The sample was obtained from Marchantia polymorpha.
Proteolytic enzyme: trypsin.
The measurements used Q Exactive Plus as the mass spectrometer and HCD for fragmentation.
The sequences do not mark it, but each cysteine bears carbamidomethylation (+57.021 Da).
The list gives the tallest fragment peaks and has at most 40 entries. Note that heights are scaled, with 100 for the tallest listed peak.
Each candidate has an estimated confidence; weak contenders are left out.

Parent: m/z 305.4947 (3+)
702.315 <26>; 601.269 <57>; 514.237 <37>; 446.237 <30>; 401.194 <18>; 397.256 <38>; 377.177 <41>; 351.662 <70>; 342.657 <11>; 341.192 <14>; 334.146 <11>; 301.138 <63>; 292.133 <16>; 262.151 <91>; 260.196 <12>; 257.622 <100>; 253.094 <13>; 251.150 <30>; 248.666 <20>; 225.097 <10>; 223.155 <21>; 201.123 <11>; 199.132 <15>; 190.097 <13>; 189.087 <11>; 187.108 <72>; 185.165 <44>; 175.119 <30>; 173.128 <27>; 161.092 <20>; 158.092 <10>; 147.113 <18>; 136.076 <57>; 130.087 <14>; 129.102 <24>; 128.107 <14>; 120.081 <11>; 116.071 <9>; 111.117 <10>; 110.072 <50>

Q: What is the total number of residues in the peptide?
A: 8 amino acid residues.

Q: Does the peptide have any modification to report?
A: Modifications to report: none.

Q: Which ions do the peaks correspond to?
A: 175.119 [y1]; 262.151 [y2]; 377.177 [y3]; 514.237 [y4]; 257.622 [y4²⁺]; 601.269 [y5]; 301.138 [y5²⁺]; 702.315 [y6]; 351.662 [y6²⁺]; 401.194 [y7²⁺]; 158.092 [y1-NH3]; 292.133 [y5-H2O²⁺]; 342.657 [y6-H2O²⁺]; 185.165 [a2]; 161.092 [internal TS-CO]; 173.128 [internal VT-CO]; 189.087 [internal TS]; 201.123 [internal VT]; 225.097 [internal SH]; 253.094 [internal HD]; 110.072 [Imm-H]

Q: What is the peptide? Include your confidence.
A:
  IVTSHDSR: 99%

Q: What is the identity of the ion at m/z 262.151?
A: m/z 262.151: y2, the last 2 residues (SR), charge 1+.

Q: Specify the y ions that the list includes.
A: y1, y2, y3, y4, y5, y6 and y7.

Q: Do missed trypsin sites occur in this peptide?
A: Count: 0.

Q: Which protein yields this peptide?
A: AAA+ ATPase domain-containing protein (AXG93_131s1430, A0A176W1E8), residues 339 to 346 (not unique: other genes encoding it, 1).